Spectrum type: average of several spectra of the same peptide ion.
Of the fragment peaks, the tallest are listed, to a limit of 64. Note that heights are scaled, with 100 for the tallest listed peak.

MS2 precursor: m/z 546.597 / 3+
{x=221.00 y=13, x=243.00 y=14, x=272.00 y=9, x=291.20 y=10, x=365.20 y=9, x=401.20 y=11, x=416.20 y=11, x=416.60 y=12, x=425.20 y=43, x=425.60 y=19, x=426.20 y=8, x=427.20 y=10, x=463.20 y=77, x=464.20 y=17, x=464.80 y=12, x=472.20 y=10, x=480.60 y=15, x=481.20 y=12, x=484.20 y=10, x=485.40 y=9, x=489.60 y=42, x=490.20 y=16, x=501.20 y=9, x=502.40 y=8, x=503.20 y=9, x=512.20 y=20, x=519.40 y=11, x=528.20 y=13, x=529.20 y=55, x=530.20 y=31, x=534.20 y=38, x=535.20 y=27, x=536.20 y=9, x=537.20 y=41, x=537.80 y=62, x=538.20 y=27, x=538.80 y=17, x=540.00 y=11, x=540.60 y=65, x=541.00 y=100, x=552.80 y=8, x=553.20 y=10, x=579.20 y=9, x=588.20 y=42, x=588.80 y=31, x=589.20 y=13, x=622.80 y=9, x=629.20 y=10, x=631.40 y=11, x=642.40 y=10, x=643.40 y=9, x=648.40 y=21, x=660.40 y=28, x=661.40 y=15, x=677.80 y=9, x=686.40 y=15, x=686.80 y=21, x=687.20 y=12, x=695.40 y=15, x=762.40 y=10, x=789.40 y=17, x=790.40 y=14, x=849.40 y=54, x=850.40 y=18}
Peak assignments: y(3) at 291.20; y(5) at 463.20; y(6) at 534.20; y(7) at 648.40; y(8) at 762.40; y(9) at 849.40; y(9)^2 at 425.20; y(10)^2 at 489.60; y(13)^2 at 631.40; y(14)^2 at 695.40; b(6) at 660.40; b(7) at 789.40; b(10)^2 at 552.80; b(11)^2 at 588.20; b(6)-18 at 642.40; b(4)-18 or y(9)-18^2 at 416.20; precursor-18^3 at 540.60; y(5) M+1 at 464.20; b(6) M+1 at 661.40; y(9) M+1 at 850.40
Best hit: TFQGILESNNAGDSGK
Reliability: 0.99
Alternative assignments: none close
Modifications: none
Formula: C68H108N20O27
Explained intensity: 41%
Stretches of unproven order: T1-F2, G4-L6, G12-D13, S14-K16

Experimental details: The origin of the sample is Danio rerio. Fragmentation type: CID. Fragment tolerance: 0.5 m/z.